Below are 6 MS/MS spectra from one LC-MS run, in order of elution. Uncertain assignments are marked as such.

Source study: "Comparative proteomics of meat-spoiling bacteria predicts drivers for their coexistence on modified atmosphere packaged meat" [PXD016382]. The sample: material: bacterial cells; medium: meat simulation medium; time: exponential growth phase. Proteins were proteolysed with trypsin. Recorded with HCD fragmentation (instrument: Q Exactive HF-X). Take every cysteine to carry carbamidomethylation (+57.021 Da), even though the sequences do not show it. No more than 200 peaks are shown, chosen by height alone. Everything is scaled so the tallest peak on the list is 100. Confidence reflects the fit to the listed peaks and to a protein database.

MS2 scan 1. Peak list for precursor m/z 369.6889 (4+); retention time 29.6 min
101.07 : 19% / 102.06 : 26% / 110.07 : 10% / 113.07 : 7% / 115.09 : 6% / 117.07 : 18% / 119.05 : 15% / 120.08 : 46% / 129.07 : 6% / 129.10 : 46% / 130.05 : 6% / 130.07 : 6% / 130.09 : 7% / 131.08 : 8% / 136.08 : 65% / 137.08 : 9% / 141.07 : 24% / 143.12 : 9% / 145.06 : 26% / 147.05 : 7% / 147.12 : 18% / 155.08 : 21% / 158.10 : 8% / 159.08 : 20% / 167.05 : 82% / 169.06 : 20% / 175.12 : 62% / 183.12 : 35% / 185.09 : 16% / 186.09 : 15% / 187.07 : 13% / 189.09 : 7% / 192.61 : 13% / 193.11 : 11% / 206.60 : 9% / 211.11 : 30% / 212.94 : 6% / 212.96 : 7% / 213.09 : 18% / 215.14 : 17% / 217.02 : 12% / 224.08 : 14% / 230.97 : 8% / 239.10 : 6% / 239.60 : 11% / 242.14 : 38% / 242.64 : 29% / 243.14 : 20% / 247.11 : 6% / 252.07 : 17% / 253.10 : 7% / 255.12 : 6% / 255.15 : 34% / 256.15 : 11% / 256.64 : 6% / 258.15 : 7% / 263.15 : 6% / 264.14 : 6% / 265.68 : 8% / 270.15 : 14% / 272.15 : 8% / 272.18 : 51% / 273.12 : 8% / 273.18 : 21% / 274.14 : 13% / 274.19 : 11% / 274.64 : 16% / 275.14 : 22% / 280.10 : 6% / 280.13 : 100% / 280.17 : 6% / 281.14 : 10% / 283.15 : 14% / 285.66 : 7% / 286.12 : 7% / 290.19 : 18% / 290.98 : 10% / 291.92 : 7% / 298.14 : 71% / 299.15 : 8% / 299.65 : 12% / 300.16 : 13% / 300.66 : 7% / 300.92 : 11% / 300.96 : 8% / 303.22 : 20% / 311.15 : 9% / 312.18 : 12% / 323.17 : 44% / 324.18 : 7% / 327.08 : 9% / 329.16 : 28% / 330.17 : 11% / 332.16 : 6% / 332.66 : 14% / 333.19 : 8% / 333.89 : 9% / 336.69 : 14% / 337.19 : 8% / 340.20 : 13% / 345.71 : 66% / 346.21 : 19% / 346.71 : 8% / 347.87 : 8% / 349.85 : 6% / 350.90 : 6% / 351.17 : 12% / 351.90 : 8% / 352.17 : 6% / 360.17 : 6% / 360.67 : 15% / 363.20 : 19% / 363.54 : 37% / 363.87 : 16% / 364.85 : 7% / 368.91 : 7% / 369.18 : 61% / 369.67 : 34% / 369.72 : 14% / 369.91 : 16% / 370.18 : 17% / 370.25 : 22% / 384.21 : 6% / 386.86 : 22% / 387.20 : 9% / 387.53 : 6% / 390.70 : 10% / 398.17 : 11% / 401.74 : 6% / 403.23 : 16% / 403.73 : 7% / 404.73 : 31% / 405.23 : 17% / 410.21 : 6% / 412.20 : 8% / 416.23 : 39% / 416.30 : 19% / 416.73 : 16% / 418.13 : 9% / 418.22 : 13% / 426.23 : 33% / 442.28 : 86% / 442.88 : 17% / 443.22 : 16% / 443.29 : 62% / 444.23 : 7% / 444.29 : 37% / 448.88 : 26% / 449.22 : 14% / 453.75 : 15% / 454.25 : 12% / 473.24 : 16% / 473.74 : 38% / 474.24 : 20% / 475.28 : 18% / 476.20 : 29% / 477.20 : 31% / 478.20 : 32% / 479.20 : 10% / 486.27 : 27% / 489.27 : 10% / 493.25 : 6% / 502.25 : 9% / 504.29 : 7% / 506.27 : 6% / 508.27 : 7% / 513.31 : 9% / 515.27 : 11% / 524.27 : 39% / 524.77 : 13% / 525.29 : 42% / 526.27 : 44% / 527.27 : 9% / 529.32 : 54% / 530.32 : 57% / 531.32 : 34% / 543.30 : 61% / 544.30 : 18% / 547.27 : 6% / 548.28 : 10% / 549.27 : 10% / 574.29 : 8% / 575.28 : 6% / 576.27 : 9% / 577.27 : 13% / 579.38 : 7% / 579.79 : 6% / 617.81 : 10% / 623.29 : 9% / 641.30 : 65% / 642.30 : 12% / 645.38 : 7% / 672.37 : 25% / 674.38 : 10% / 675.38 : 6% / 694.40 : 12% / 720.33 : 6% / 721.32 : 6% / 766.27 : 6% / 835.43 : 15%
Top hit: IEGETDHDYLKR
Probability: 90%
Residues whose order the peaks leave open: I1-G3
Fragment matches:
175.12	y1+
303.22	y2+
416.30	y3+
579.38	y4+
290.19	y4++
694.40	y5+
416.23	y6++
473.74	y7++
524.27	y8++
349.85	y8+++
300.16	b3+
158.10	y1-NH3+
515.27	y8-H2O++
579.79	y9-H2O++
215.14	a2+
102.06	Imm-E
110.07	Imm-H
136.08	Imm-Y
137.08	Imm-Y 13C
416.73	y6++ 13C
474.24	y7++ 13C
524.77	y8++ 13C
Probable co-eluting peptide: SGQYFVNHR, 3+, precursor 369.85. Ions: b2+ 145.06, b3+ 273.12, y2+ 312.18, y3+ 426.23, y4+ 525.29, y5+ 672.37, y6+ 835.43

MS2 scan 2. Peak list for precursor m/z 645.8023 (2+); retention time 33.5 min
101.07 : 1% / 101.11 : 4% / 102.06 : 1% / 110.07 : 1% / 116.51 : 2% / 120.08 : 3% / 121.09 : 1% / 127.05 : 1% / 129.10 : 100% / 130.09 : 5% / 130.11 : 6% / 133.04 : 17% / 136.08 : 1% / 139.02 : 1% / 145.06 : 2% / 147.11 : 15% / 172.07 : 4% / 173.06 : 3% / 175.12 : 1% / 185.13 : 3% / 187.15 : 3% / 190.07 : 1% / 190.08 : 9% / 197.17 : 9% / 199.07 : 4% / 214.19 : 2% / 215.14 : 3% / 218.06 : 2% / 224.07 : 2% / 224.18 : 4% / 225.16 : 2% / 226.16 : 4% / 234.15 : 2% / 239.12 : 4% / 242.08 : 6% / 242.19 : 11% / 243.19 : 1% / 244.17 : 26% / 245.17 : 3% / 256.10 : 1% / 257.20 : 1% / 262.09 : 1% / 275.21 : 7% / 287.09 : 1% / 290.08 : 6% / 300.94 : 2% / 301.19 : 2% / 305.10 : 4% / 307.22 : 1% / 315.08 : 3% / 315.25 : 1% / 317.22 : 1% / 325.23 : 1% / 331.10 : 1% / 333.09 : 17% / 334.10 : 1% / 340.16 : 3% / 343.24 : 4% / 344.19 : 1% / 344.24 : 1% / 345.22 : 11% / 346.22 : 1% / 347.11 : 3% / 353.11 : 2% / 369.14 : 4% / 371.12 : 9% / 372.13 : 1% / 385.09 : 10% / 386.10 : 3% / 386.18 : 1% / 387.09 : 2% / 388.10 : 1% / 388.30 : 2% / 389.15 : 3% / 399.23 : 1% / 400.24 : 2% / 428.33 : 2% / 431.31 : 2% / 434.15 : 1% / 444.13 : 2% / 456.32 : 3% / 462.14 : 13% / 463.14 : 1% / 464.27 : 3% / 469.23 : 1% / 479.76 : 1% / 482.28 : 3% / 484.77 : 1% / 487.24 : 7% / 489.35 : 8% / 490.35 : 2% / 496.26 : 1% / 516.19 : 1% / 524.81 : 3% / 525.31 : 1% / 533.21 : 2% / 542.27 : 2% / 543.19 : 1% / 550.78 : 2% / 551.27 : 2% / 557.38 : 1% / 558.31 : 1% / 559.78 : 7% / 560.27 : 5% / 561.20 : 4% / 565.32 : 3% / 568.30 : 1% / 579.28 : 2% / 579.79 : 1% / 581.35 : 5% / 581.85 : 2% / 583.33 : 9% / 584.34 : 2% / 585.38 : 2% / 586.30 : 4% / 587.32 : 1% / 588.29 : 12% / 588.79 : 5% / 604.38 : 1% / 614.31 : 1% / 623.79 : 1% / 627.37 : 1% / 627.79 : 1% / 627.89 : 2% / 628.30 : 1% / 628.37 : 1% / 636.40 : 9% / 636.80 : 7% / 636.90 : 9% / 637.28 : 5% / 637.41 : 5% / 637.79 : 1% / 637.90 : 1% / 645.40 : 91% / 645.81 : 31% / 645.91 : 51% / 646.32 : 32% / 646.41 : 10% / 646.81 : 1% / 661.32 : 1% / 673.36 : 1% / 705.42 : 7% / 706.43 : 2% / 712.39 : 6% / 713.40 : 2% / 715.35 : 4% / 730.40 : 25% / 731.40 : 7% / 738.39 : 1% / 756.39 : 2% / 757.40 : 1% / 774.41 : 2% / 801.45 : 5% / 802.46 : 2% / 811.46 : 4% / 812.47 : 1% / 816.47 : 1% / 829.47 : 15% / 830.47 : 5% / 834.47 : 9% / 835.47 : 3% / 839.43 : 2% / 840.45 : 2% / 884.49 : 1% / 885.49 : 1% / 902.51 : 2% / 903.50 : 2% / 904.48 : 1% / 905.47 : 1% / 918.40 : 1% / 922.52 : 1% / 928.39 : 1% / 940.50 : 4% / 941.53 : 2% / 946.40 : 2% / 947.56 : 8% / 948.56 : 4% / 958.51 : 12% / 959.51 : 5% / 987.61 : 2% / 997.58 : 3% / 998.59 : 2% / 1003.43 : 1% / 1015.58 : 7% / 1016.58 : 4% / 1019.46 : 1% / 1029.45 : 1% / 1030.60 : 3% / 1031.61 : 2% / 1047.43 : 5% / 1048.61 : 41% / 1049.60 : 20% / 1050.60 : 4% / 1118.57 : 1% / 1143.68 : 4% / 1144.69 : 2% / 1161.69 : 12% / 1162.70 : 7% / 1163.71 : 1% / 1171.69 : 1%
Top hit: DGCEVFTHTPK
Probability: 99%
Residues whose order the peaks leave open: none
Fragment matches:
147.11	y1+
244.17	y2+
345.22	y3+
482.28	y4+
583.33	y5+
730.40	y6+
829.47	y7+
958.51	y8+
479.76	y8++
559.78	y9++
588.29	y10++
173.06	b2+
333.09	b3+
462.14	b4+
561.20	b5+
1047.43	b9+
129.10	y1-H2O+
130.09	y1-NH3+
226.16	y2-H2O+
464.27	y4-H2O+
712.39	y6-H2O+
811.46	y7-H2O+
940.50	y8-H2O+
550.78	y9-H2O++
551.27	y9-NH3++
579.28	y10-H2O++
315.08	b3-H2O+
444.13	b4-H2O+
543.19	b5-H2O+
145.06	a2+
305.10	a3+
533.21	a5+
636.80	precursor-H2O++
637.28	precursor-NH3++
340.16	THT internal
347.11	GCE internal
389.15	CEV internal
487.24	FTHT internal
101.11	Imm-K
102.06	Imm-E
110.07	Imm-H
120.08	Imm-F
133.04	Imm-C(cam)
130.11	y1-H2O+ 13C
245.17	y2+ 13C
334.10	b3+ 13C
346.22	y3+ 13C
463.14	b4+ 13C
588.79	y10++ 13C
731.40	y6+ 13C
830.47	y7+ 13C
959.51	y8+ 13C
Probable co-eluting peptide: KITLETDTLKK, 2+, precursor 645.40. Ions: b2+ 242.19, y2+ 275.21, b3+ 343.24, b4+ 456.32, y4+ 489.35, y6+ 705.42, b7+ 801.45, y7+ 834.47, y8+ 947.56, b9+ 1015.58, y9+ 1048.61, b10+ 1143.68, y10+ 1161.69

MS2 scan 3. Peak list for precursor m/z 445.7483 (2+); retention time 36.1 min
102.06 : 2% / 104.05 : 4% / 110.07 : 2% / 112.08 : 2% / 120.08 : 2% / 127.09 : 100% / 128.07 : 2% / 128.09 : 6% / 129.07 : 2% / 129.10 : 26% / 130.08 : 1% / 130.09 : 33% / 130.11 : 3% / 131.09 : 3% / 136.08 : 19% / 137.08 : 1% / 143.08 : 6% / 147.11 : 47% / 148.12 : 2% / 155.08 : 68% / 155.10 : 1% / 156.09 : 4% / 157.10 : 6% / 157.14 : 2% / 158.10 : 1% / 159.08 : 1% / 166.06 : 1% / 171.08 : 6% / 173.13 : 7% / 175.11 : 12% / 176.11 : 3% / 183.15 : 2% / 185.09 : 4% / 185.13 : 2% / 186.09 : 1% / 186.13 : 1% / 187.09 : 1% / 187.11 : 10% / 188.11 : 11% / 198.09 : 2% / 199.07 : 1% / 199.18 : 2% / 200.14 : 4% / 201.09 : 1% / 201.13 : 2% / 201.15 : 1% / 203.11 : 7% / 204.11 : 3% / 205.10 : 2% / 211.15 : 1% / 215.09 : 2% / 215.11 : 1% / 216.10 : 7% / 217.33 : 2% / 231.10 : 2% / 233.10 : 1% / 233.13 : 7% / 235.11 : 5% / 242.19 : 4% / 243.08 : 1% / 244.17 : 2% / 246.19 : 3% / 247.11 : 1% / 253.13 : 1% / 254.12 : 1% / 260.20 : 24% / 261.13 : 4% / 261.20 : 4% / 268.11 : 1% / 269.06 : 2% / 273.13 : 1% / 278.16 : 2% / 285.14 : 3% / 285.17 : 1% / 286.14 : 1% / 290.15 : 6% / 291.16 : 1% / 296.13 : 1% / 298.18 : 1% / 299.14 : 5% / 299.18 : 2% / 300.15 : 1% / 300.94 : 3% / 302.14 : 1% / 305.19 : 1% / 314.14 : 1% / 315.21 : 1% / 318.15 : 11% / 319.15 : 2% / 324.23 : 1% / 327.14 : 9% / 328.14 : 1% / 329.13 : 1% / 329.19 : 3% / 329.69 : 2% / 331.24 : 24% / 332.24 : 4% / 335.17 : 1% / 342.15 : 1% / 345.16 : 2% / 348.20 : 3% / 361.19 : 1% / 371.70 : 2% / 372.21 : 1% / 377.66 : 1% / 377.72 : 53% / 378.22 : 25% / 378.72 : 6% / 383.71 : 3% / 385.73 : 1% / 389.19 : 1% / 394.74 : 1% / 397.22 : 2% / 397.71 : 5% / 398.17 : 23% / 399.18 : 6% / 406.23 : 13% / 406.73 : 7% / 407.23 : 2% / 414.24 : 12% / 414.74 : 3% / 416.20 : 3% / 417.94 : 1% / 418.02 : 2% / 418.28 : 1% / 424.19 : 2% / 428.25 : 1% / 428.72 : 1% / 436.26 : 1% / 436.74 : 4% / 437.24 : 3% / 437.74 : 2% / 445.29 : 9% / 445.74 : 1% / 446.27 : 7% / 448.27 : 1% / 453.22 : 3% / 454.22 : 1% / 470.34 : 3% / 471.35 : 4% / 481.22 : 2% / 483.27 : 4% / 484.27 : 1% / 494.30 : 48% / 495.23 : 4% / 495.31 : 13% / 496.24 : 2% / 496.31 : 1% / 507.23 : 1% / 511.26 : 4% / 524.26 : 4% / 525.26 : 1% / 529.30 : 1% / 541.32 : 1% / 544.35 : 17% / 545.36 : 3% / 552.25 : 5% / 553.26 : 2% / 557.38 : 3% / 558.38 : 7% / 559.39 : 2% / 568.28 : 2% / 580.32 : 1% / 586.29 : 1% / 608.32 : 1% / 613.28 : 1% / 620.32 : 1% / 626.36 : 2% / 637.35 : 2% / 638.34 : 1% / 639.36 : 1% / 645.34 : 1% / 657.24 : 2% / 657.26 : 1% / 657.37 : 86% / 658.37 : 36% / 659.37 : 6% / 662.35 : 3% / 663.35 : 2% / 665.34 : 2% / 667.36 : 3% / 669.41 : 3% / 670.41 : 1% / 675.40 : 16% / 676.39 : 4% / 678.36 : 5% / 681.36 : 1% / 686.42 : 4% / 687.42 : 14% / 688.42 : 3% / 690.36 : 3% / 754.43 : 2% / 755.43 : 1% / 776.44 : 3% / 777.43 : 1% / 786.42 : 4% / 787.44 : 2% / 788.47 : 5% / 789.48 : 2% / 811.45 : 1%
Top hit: NTMVNALK
Probability: 99%
Residues whose order the peaks leave open: V4-N5
Fragment matches:
147.11	y1+
260.20	y2+
331.24	y3+
544.35	y5+
675.40	y6+
776.44	y7+
216.10	b2+
129.10	y1-H2O+
130.09	y1-NH3+
242.19	y2-H2O+
428.25	y4-NH3+
198.09	b2-H2O+
199.07	b2-NH3+
329.13	b3-H2O+
613.28	b6-H2O+
188.11	a2+
436.74	precursor-H2O++
437.24	precursor-NH3++
299.18	NAL internal
345.16	MVN internal
416.20	MVNA internal
104.05	Imm-M
130.11	y1-H2O+ 13C
131.09	y1-NH3+ 13C
148.12	y1+ 13C
261.20	y2+ 13C
332.24	y3+ 13C
437.74	precursor-NH3++ 13C
545.36	y5+ 13C
676.39	y6+ 13C

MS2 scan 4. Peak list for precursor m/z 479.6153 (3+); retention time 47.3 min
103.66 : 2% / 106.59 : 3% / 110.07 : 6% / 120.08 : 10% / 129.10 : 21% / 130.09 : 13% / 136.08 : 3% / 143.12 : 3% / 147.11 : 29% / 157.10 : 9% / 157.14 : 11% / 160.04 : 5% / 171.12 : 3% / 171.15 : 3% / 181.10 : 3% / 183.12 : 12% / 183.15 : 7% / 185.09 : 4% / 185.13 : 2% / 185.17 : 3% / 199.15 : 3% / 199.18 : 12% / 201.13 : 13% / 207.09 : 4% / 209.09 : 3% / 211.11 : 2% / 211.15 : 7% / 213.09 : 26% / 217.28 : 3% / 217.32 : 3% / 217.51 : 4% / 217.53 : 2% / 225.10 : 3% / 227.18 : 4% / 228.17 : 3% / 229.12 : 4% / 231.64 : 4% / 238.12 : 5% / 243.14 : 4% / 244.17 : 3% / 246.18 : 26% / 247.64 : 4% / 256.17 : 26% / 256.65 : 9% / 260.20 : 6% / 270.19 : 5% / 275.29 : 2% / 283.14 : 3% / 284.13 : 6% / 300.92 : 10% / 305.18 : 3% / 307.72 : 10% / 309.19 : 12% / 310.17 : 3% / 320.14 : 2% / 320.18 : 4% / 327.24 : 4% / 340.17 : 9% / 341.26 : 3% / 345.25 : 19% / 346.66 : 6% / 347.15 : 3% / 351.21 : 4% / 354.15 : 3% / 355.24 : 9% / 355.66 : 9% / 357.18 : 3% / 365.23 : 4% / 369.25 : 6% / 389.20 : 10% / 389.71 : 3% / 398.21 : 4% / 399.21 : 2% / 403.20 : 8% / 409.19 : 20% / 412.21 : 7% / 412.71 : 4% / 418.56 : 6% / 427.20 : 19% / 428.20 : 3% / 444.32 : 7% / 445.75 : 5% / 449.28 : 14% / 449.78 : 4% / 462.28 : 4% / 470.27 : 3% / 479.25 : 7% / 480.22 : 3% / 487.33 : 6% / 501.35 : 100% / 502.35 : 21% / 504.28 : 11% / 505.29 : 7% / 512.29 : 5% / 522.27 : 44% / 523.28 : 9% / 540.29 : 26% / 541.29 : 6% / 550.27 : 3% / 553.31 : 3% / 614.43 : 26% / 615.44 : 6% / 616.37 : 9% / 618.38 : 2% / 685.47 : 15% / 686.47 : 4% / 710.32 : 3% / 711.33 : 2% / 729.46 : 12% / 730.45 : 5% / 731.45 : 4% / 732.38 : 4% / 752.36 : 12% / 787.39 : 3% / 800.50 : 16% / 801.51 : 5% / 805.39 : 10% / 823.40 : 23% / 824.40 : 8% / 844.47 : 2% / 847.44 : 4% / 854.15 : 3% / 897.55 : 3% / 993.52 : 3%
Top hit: TTHSIPDALGVVVK
Probability: 99%
Residues whose order the peaks leave open: T1-H3
Fragment matches:
147.11	y1+
246.18	y2+
345.25	y3+
444.32	y4+
501.35	y5+
614.43	y6+
307.72	y6++
685.47	y7+
800.50	y8+
897.55	y9+
449.28	y9++
340.17	b3+
427.20	b4+
540.29	b5+
752.36	b7+
823.40	b8+
412.21	b8++
993.52	b10+
129.10	y1-H2O+
130.09	y1-NH3+
228.17	y2-H2O+
327.24	y3-H2O+
185.09	b2-H2O+
409.19	b4-H2O+
522.27	b5-H2O+
310.17	b6-H2O++
805.39	b8-H2O+
403.20	b8-H2O++
399.21	a4+
512.29	a5+
143.12	LG-CO internal
157.10	GV internal
157.14	AL-CO internal
171.12	LG internal
171.15	VV-CO internal
183.12	SI-H2O internal
183.15	IP-CO internal
185.13	AL internal
199.15	VV internal
201.13	SI internal
207.09	HS-H2O internal
211.15	IP internal
213.09	PD internal
225.10	HS internal
256.17	GVV internal
270.19	LGV internal
284.13	PDA internal
355.24	GVVV internal
357.18	DALG internal
369.25	LGVV internal
553.31	PDALGV internal
110.07	Imm-H
412.71	b8++ 13C
428.20	b4+ 13C
449.78	y9++ 13C
502.35	y5+ 13C
523.28	b5-H2O+ 13C
541.29	b5+ 13C
615.44	y6+ 13C
686.47	y7+ 13C
824.40	b8+ 13C

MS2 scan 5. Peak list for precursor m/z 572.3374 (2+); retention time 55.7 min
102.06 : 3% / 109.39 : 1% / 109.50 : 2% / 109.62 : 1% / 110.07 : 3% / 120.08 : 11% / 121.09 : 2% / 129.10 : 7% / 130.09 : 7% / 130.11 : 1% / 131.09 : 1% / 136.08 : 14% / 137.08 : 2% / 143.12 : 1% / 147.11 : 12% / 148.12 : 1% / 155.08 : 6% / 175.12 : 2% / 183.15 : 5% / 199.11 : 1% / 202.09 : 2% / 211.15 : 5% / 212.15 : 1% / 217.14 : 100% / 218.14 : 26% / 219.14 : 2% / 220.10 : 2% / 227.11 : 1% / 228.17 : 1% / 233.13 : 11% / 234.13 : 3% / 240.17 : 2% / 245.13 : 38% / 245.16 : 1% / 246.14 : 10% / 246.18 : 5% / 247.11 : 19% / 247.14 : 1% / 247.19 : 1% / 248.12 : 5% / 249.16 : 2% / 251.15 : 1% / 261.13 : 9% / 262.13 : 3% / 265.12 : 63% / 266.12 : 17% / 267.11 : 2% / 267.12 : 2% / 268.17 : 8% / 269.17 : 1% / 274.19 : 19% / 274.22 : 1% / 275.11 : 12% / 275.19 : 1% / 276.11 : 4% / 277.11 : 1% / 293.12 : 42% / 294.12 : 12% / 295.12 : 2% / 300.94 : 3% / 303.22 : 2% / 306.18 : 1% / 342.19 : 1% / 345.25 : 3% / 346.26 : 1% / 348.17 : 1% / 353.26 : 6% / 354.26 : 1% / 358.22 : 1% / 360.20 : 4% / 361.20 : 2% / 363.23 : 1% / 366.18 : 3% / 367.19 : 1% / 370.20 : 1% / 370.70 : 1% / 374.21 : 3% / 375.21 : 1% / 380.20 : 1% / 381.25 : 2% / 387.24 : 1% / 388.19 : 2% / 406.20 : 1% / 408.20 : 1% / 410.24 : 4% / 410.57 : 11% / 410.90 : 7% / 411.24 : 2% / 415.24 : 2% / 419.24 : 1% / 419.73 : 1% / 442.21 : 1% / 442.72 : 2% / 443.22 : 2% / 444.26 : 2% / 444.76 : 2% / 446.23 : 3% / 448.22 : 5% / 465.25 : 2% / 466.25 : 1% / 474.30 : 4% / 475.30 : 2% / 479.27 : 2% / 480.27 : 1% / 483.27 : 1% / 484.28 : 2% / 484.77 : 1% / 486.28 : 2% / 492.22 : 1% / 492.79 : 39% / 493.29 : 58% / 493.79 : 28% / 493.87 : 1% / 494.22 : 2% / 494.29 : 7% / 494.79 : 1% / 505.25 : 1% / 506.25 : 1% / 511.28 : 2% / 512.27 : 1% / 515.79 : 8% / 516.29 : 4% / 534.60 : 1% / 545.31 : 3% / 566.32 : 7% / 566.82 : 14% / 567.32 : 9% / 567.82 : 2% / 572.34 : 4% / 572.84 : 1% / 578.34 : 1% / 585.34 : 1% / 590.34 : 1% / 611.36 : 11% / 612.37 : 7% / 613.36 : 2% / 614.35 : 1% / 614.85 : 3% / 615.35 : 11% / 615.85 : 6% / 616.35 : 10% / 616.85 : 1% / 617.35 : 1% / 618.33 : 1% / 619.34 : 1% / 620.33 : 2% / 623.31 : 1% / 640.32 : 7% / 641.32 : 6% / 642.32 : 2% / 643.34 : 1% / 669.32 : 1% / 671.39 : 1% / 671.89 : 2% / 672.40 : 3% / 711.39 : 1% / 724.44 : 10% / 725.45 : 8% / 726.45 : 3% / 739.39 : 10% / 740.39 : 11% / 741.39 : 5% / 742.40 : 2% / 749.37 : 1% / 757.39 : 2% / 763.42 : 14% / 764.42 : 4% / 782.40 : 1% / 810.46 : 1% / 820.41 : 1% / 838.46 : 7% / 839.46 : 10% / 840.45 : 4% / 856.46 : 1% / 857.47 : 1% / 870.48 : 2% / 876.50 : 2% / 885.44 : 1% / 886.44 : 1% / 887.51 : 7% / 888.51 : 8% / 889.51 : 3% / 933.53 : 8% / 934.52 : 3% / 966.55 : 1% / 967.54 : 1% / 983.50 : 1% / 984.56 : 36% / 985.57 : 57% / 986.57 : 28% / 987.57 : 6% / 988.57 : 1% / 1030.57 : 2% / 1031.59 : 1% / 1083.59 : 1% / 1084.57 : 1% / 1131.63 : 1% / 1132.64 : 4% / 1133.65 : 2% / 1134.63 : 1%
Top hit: LPGIFAVGDVR
Probability: 65%
Other possibilities: IPGIFAVGDVR (25%)
Fragment matches, assuming the first:
175.12	y1+
274.19	y2+
545.31	y5+
763.42	y7+
876.50	y8+
933.53	y9+
1030.57	y10+
515.79	y10++
211.15	b2+
268.17	b3+
381.25	b4+
870.48	b9+
183.15	a2+
240.17	a3+
353.26	a4+
120.08	Imm-F
121.09	Imm-F 13C
212.15	b2+ 13C
269.17	b3+ 13C
275.19	y2+ 13C
354.26	a4+ 13C
516.29	y10++ 13C
764.42	y7+ 13C

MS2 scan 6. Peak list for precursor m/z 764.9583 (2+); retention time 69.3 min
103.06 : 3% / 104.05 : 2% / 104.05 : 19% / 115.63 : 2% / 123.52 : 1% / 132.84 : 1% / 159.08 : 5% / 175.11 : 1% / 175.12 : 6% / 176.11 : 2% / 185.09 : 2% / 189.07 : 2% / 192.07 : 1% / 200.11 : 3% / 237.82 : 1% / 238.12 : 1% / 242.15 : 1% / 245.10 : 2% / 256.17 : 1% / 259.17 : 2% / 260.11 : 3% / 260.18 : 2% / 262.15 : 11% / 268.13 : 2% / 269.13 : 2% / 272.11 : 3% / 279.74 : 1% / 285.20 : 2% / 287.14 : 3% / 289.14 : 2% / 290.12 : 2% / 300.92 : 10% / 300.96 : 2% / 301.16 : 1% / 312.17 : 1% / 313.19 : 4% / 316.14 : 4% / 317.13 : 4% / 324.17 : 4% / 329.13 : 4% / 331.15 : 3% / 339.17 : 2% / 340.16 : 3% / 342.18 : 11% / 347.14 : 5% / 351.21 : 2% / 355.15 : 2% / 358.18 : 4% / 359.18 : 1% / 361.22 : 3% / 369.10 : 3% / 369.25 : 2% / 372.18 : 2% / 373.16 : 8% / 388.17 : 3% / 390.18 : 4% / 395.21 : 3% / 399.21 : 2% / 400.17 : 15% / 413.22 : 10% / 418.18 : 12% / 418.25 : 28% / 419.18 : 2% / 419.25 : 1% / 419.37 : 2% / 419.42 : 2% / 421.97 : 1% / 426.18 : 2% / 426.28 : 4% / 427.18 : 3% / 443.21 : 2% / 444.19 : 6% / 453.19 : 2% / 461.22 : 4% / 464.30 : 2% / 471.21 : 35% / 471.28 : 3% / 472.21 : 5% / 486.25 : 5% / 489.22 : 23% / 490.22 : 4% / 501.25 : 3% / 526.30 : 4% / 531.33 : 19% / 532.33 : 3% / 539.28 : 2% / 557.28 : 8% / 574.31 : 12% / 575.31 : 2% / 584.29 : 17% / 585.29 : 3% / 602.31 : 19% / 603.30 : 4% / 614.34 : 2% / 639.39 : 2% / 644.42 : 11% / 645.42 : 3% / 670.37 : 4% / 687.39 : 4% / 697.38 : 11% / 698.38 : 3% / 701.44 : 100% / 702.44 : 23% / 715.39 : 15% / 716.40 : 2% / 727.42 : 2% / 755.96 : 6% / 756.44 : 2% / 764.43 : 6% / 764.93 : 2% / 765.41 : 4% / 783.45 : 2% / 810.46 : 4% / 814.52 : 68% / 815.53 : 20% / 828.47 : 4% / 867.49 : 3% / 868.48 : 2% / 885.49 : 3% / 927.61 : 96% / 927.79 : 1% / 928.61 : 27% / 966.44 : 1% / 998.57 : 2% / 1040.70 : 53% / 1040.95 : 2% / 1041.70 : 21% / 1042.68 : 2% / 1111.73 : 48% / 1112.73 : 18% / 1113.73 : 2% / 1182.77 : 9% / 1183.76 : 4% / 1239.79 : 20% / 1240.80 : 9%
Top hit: TGMGAAILLGILGVSR
Probability: 99%
Residues whose order the peaks leave open: T1-G2
Fragment matches:
175.12	y1+
262.15	y2+
361.22	y3+
418.25	y4+
531.33	y5+
644.42	y6+
701.44	y7+
814.52	y8+
927.61	y9+
1040.70	y10+
1111.73	y11+
1182.77	y12+
1239.79	y13+
159.08	b2+
290.12	b3+
347.14	b4+
418.18	b5+
489.22	b6+
602.31	b7+
715.39	b8+
828.47	b9+
885.49	b10+
998.57	b11+
272.11	b3-H2O+
329.13	b4-H2O+
400.17	b5-H2O+
471.21	b6-H2O+
584.29	b7-H2O+
697.38	b8-H2O+
810.46	b9-H2O+
867.49	b10-H2O+
390.18	a5+
461.22	a6+
574.31	a7+
687.39	a8+
755.96	precursor-H2O++
756.44	precursor-NH3++
189.07	GM internal
200.11	GAA internal
256.17	AAI internal
260.11	MGA internal
313.19	GAAI internal
317.13	GMGA internal
331.15	MGAA internal
369.25	AAIL internal
104.05	Imm-M
419.18	b5+ 13C
419.25	y4+ 13C
472.21	b6-H2O+ 13C
490.22	b6+ 13C
575.31	a7+ 13C
585.29	b7-H2O+ 13C
645.42	y6+ 13C
698.38	b8-H2O+ 13C
702.44	y7+ 13C
716.40	b8+ 13C
815.53	y8+ 13C
868.48	b10-H2O+ 13C
928.61	y9+ 13C
1041.70	y10+ 13C
1112.73	y11+ 13C
1113.73	y11+ 13C2
1183.76	y12+ 13C
1240.80	y13+ 13C